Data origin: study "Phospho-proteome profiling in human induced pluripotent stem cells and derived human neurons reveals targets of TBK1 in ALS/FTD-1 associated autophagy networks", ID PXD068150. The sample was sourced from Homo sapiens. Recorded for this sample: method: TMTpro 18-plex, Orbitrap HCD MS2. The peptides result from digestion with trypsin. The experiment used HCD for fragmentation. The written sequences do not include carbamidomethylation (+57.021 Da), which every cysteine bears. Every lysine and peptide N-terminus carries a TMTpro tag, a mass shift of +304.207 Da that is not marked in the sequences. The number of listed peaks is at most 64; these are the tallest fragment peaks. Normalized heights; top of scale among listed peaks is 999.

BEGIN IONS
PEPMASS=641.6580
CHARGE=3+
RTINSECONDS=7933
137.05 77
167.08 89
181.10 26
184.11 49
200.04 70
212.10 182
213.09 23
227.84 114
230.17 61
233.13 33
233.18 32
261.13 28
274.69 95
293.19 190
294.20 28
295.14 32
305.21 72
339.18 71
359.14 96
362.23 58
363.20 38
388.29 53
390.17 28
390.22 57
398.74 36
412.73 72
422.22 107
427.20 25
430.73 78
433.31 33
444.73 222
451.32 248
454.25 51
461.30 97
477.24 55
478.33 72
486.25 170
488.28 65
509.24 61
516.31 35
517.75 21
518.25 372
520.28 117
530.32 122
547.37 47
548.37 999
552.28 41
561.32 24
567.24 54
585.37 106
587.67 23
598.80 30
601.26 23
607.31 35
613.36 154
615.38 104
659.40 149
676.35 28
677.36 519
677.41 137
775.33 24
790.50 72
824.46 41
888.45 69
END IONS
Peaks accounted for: 451.32 -> y(1)+ | 548.37 -> y(2)+ | 274.69 -> y(2)++ | 677.41 -> y(3)+ | 790.50 -> y(4)+ | 362.23 -> b(1)+ | 461.30 -> b(2)+ | 775.33 -> b(4)+ | 659.40 -> y(3)-H2O+ | 530.32 -> b(3)-H3PO4+ | 677.36 -> b(4)-H3PO4+ | 888.45 -> b(6)-H3PO4+ | 433.31 -> a(2)+ | 184.11 -> internal-PN-CO | 212.10 -> internal-PN | 233.13 -> internal-M[Oxidation]L-CO | 261.13 -> internal-M[Oxidation]L | 359.14 -> internal-M[Oxidation]PN | 390.17 -> internal-M[Oxidation]LE | 601.26 -> internal-PNM[Oxidation]LE | 305.21 -> intact tag
Peptide: GVS[Phospho]M[Oxidation]PNM[Oxidation]LEPK
Probability: 0.99
PTMs: phosphorylation on S3, oxidation on M4 and oxidation on M7; Precursor mass error: -0.9 ppm; Protein match: Actin-binding LIM protein 1 (ABLIM1, O14639); Residues: 704-714; Residues the ladder does not order: S3-M4, P5-M7